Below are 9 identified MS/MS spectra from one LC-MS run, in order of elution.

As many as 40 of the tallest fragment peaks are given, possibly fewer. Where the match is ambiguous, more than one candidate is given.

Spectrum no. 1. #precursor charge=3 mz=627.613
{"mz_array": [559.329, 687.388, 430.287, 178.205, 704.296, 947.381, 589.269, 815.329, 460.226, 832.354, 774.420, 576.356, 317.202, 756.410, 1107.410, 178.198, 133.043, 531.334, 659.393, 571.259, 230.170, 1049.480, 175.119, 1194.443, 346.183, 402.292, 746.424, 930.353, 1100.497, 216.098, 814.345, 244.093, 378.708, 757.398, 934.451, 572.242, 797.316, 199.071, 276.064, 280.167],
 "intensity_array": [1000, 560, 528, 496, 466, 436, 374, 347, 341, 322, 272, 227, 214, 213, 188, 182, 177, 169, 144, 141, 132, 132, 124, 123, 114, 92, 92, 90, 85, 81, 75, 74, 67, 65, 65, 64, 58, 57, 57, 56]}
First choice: [TMT6plex]-SIEQSC[Carbamidomethyl]DQDENGNR
Conf.: secure, 99%
Mods: a TMT 6/10/11-plex tag on the N-terminus and carbamidomethylation on C6; Precursor neutral mass: 1879.817 Da; Order not shown by the fragments: G12-N13
Peak identities: 559.329 = b3 | 687.388 = b4 | 430.287 = b2 | 704.296 = y6 | 947.381 = y8 | 589.269 = y5 | 815.329 = y7-NH3 | 460.226 = y4 | 832.354 = y7 | 774.420 = b5 | 317.202 = b1 | 756.410 = b5-H2O | 1107.410 = y9 | 133.043 = Imm-C(cam) | 531.334 = a3 | 659.393 = a4 | 571.259 = y5-H2O | 230.170 = cleaved tag | 1049.480 = b7 | 175.119 = y1 | 1194.443 = y10 | 346.183 = y3 | 402.292 = a2 | 746.424 = a5 | 930.353 = y8-NH3 | 216.098 = int(QS) | 814.345 = y7-H2O | 244.093 = int(DQ) | 757.398 = b5-NH3 | 934.451 = b6 | 572.242 = y5-NH3 | 276.064 = int(C[Carbamidomethyl]D)

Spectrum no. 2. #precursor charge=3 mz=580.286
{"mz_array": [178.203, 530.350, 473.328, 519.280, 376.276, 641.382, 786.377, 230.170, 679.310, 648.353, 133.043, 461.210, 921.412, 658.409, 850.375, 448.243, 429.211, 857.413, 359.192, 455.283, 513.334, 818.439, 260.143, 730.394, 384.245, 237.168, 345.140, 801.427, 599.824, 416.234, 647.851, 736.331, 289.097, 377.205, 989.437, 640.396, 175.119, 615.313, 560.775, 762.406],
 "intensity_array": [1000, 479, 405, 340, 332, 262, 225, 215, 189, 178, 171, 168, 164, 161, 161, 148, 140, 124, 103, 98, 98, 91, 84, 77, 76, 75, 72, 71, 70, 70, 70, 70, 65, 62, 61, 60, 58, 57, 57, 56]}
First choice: [TMT6plex]-M[Oxidation]AAC[Carbamidomethyl]GNAC[Carbamidomethyl]QGPK[TMT6plex]
Conf.: secure, 99%
Mods: a TMT 6/10/11-plex tag on the N-terminus, oxidation on M1, carbamidomethylation on C4, carbamidomethylation on C8 and a TMT 6/10/11-plex tag on K12; Precursor neutral mass: 1737.836 Da; Order not shown by the fragments: none
Peak identities: 530.350 = y3 | 473.328 = y2 | 519.280 = b3 | 376.276 = y1 | 641.382 = y4-NH3 | 786.377 = b6-CH4SO | 230.170 = cleaved tag | 679.310 = b4 | 133.043 = Imm-C(cam) | 921.412 = b7 | 658.409 = y4 | 850.375 = b6 | 448.243 = b2 | 857.413 = b7-CH4SO | 455.283 = b3-CH4SO | 818.439 = y5 | 384.245 = b2-CH4SO | 237.168 = y2++ | 736.331 = b5 | 289.097 = int(C[Carbamidomethyl]Q) | 377.205 = b1 | 640.396 = y4-H2O | 615.313 = b4-CH4SO

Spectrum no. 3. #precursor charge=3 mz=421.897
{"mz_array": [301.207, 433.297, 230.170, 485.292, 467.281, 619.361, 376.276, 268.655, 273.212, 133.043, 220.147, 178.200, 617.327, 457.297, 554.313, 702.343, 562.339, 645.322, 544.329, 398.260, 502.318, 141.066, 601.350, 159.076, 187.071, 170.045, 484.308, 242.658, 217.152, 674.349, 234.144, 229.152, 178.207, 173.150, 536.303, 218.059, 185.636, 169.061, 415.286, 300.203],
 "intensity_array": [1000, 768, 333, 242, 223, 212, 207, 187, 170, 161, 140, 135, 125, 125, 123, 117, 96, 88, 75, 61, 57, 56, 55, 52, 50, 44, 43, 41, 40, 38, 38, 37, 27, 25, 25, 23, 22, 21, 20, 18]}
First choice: [TMT6plex]-APSC[Carbamidomethyl]GEGK[TMT6plex]
Conf.: secure, 99%
Mods: a TMT 6/10/11-plex tag on the N-terminus, carbamidomethylation on C4 and a TMT 6/10/11-plex tag on K8; Precursor neutral mass: 1262.669 Da; Order not shown by the fragments: none
Peak identities: 301.207 = b1 | 433.297 = y2 | 230.170 = cleaved tag | 485.292 = b3 | 467.281 = b3-H2O | 619.361 = y4 | 376.276 = y1 | 273.212 = a1 | 133.043 = Imm-C(cam) | 617.327 = a4 | 457.297 = a3 | 702.343 = b5 | 562.339 = y3 | 645.322 = b4 | 544.329 = y3-H2O | 398.260 = b2 | 601.350 = y4-H2O | 159.076 = int(GE-CO) | 187.071 = int(GE) | 217.152 = y2++ | 674.349 = a5 | 218.059 = int(C[Carbamidomethyl]G) | 169.061 = int(GE-H2O) | 415.286 = y2-H2O

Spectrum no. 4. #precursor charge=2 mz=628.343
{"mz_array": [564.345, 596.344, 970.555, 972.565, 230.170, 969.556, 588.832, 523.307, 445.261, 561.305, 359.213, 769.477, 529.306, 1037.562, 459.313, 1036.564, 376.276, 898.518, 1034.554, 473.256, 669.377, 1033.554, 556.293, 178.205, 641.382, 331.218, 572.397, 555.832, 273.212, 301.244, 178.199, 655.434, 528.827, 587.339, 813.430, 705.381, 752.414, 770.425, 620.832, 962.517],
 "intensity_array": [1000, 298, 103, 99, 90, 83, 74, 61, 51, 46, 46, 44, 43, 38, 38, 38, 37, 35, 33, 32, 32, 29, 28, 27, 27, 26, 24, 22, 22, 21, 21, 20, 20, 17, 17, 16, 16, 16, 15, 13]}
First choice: [TMT6plex]-TTM[Oxidation]PGM[Oxidation]K[TMT6plex]
Conf.: probable, 90%
Mods: a TMT 6/10/11-plex tag on the N-terminus, oxidation on M3, oxidation on M6 and a TMT 6/10/11-plex tag on K7; Precursor neutral mass: 1254.671 Da; Order not shown by the fragments: T2-G5
Peak identities: 596.344 = precursor-CH4SO++ | 230.170 = cleaved tag | 523.307 = y2 | 459.313 = y2-CH4SO | 376.276 = y1 | 669.377 = b5-CH4SO | 331.218 = b1

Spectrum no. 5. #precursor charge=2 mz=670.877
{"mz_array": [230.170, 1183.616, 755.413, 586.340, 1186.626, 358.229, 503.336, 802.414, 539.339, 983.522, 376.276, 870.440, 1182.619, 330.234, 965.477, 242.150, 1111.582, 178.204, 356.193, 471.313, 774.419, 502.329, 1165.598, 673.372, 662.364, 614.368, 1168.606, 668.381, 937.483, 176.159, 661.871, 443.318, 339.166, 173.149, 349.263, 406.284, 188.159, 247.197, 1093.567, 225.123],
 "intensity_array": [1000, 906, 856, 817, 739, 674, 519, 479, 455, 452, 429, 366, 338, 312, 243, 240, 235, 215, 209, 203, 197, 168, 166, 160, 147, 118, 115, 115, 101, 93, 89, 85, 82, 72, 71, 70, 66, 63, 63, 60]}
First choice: [TMT6plex]-QLDSEYK[TMT6plex]
Conf.: secure, 99%
Mods: a TMT 6/10/11-plex tag on the N-terminus and a TMT 6/10/11-plex tag on K7; Precursor neutral mass: 1339.739 Da; Order not shown by the fragments: none
Peak identities: 230.170 = cleaved tag | 755.413 = y4 | 586.340 = b3 | 358.229 = b1 | 802.414 = b5 | 539.339 = y2 | 983.522 = y6 | 376.276 = y1 | 870.440 = y5 | 330.234 = a1 | 965.477 = b6 | 471.313 = b2 | 774.419 = a5 | 673.372 = b4 | 662.364 = precursor-NH3++ | 668.381 = y3 | 937.483 = a6 | 661.871 = precursor-H2O++ | 443.318 = a2

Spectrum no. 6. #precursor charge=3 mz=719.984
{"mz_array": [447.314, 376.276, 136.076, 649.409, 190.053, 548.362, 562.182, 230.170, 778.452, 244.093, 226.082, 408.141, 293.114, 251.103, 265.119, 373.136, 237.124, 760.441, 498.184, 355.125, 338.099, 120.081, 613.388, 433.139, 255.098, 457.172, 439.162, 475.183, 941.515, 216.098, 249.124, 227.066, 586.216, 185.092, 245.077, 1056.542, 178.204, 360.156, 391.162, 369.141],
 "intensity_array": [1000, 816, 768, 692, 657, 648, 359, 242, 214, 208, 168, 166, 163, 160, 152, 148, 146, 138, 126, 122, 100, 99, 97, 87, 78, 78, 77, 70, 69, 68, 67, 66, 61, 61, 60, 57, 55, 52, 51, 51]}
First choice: [Acetyl]-M[Oxidation]ENEFTYEDYETTAK[TMT6plex]
Conf.: secure, 99%
Mods: acetylation on the N-terminus, oxidation on M1 and a TMT 6/10/11-plex tag on K15; Precursor neutral mass: 2156.930 Da; Order not shown by the fragments: E2-N3, F5-E8
Peak identities: 447.314 = y2 | 376.276 = y1 | 136.076 = Imm-Y | 649.409 = y4 | 190.053 = b1 | 548.362 = y3 | 562.182 = b4 | 230.170 = cleaved tag | 778.452 = y5 | 244.093 = int(EN) | 226.082 = int(EN-H2O) | 408.141 = int(YED) | 293.114 = int(YE) | 265.119 = int(TY) | 373.136 = int(ENE) | 237.124 = int(TY-CO) | 760.441 = y5-H2O | 498.184 = b4-CH4SO | 355.125 = int(ENE-H2O) | 120.081 = Imm-F | 433.139 = b3 | 255.098 = b2-CH4SO | 941.515 = y6 | 216.098 = int(EN-CO) | 249.124 = int(FT) | 227.066 = int(ED-H2O) | 245.077 = int(ED) | 1056.542 = y7 | 391.162 = int(NEF) | 369.141 = b3-CH4SO

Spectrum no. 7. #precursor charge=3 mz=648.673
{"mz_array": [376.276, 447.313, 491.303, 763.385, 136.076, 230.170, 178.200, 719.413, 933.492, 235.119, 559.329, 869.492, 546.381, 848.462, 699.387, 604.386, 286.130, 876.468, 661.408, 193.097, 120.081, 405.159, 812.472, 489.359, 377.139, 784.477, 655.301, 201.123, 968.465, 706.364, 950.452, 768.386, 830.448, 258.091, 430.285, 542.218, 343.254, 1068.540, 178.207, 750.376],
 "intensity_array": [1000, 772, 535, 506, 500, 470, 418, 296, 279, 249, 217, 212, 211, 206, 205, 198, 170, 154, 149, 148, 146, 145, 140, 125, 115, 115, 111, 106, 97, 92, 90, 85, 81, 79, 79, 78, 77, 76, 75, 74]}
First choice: [TMT6plex]-LSEM[Oxidation]GLGYEDIDK[TMT6plex]
Conf.: secure, 99%
Mods: a TMT 6/10/11-plex tag on the N-terminus, oxidation on M4 and a TMT 6/10/11-plex tag on K13; Precursor neutral mass: 1942.997 Da; Order not shown by the fragments: none
Peak identities: 376.276 = y1 | 491.303 = y2 | 763.385 = b5 | 136.076 = Imm-Y | 230.170 = cleaved tag | 719.413 = y4 | 933.492 = b7 | 559.329 = b3 | 869.492 = b7-CH4SO | 848.462 = y5 | 699.387 = b5-CH4SO | 604.386 = y3 | 876.468 = b6 | 812.472 = b6-CH4SO | 706.364 = b4 | 830.448 = y5-H2O | 430.285 = b2 | 343.254 = b1 | 1068.540 = y7

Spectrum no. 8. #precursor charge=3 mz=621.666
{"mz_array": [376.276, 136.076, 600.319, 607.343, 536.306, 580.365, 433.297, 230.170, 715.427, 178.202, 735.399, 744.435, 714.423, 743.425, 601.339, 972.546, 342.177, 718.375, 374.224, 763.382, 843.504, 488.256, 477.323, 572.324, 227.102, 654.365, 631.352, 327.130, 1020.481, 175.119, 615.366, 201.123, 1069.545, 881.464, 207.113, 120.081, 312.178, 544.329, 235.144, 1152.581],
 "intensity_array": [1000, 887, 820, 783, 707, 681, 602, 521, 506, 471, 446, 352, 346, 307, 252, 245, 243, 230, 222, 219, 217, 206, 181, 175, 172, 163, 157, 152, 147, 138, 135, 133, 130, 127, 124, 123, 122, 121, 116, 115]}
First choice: [TMT6plex]-GSPEYQEVLQQVTR
Conf.: secure, 99%
Mods: a TMT 6/10/11-plex tag on the N-terminus; Precursor neutral mass: 1861.976 Da; Order not shown by the fragments: G1-S2, P3-E4, Q10-T13
Peak identities: 136.076 = Imm-Y | 600.319 = b4 | 230.170 = cleaved tag | 744.435 = y6 | 972.546 = y8 | 374.224 = b2 | 763.382 = b5 | 843.504 = y7 | 572.324 = a4 | 631.352 = y5 | 1020.481 = b7 | 175.119 = y1

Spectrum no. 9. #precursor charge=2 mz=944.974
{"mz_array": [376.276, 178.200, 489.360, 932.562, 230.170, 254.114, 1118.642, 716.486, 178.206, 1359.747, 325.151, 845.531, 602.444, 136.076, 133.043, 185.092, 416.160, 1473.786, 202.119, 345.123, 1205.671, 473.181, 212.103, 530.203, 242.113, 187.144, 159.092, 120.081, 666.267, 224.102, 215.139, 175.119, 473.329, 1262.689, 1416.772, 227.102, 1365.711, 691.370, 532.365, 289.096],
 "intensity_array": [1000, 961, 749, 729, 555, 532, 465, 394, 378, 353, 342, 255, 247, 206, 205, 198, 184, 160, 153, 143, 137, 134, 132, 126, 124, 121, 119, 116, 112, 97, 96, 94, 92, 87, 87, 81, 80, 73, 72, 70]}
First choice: [Acetyl]-AAC[Carbamidomethyl]AGGPGSWSENILK[TMT6plex]
Conf.: secure, 99%
Mods: acetylation on the N-terminus, carbamidomethylation on C3 and a TMT 6/10/11-plex tag on K16; Precursor neutral mass: 1887.933 Da; Order not shown by the fragments: A1-A2
Peak identities: 376.276 = y1 | 489.360 = y2 | 932.562 = y6 | 230.170 = cleaved tag | 1118.642 = y7 | 716.486 = y4 | 1359.747 = y10 | 845.531 = y5 | 602.444 = y3 | 133.043 = Imm-C(cam) | 185.092 = b2 | 416.160 = b4 | 1473.786 = y12 | 345.123 = b3 | 1205.671 = y8 | 473.181 = b5 | 212.103 = int(GGP) | 530.203 = b6 | 242.113 = int(PGS) | 159.092 = Imm-W | 666.267 = b8-H2O | 224.102 = int(PGS-H2O) | 1262.689 = y9 | 1416.772 = y11 | 289.096 = int(C[Carbamidomethyl]AG)

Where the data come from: organism=Mus musculus. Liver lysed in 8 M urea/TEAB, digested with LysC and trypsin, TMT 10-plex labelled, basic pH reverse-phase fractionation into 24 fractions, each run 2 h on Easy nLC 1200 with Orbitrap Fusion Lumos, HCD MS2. Sample conditions: run type: fraction series; material: liver; genotype: Hlcs floxed; time: 24 h fasted; tmt mix: eGFP-injected control and iCre-injected Hlcs liver knockout; fraction: 15. The peptides result from digestion with trypsin. The measurements used Orbitrap Fusion Lumos as the mass spectrometer and HCD for fragmentation.